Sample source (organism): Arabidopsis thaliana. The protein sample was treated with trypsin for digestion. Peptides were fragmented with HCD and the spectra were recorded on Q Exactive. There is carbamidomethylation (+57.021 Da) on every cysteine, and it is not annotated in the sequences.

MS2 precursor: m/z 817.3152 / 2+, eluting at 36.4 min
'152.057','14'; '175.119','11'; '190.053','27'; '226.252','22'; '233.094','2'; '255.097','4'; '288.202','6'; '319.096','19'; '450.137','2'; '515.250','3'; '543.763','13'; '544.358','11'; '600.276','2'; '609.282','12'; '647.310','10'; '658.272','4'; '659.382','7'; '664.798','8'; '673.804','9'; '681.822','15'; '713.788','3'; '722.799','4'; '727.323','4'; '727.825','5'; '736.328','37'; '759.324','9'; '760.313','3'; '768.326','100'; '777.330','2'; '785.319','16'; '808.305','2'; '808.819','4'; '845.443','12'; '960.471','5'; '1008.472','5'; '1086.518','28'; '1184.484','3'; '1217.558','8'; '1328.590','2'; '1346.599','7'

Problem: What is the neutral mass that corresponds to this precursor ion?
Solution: Result 1632.616 Da; calc: (m/z − 1.00728) × 2.

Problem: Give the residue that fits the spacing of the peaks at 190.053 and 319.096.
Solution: The peaks are 129.043 apart, matching glutamate (E) with residue mass 129.043.

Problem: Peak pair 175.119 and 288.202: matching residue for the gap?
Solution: The interval measures 113.083 and matches leucine or isoleucine (L/I), residue mass 113.084.

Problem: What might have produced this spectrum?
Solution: [Acetyl]-M[Oxidation]EMGS[Phospho]DGEDQKIR (0.99)

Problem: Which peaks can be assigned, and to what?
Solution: y1+ (175.119) | y2+ (288.202) | y4+ (544.358) | y5+ (659.382) | y7+ (845.443) | y8+ (960.471) | y10+ (1184.484) | y11++ (658.272) | y12++ (722.799) | b1+ (190.053) | b2+ (319.096) | b3+ (450.137) | y9-H3PO4++ (515.250) | y10-H3PO4+ (1086.518) | y10-H3PO4++ (543.763) | y11-H3PO4+ (1217.558) | y11-H3PO4++ (609.282) | y12-H3PO4+ (1346.599) | y12-H3PO4++ (673.804) | y12-H2O++ (713.788) | b2-CH4SO+ (255.097) | precursor-H3PO4++ (768.326) | precursor-CH4SO++ (785.319) | precursor-H2O++ (808.305)

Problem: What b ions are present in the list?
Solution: b1, b2 and b3.

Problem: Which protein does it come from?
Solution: Homeobox-DDT domain protein RLT1 (RLT1, F4HY56), residues 1 to 13 (not unique: other genes encoding it, 3).